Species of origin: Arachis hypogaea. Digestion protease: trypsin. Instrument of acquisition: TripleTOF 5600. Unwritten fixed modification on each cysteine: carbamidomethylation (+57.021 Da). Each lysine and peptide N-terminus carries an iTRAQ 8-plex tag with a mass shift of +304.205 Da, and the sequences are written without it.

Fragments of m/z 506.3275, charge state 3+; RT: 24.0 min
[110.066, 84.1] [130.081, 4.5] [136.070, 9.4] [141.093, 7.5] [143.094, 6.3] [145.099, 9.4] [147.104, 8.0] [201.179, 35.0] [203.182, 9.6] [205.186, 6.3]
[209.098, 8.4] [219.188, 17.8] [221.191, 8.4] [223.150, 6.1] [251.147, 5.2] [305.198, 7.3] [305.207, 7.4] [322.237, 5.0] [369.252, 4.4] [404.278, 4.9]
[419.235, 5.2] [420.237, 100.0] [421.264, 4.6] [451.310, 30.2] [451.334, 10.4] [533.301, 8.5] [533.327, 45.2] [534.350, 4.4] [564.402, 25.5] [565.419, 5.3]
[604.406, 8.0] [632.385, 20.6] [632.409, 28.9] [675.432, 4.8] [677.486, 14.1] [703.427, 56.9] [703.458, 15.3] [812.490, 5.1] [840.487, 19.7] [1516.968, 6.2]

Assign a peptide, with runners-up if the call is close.
DIVAHLLK, confident

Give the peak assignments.
251.147: internal-HL; 420.237: b1; 451.310: y1; 533.327: b2; 564.402: y2; 604.406: a3; 632.385: b3; 675.432: a4; 677.486: y3; 703.427: b4; 812.490: a5; 840.487: b5; 1516.968: precursor

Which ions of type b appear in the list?
b1, b2, b3, b4 and b5.

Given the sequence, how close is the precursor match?
From the calculated m/z, 506.3272, an error of +0.6 ppm follows.

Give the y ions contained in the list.
y1, y2 and y3.

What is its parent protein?
Bet v I/Major latex protein domain-containing protein (Ahy_A07g031750, A0A445C4Y7), residues 144 to 151.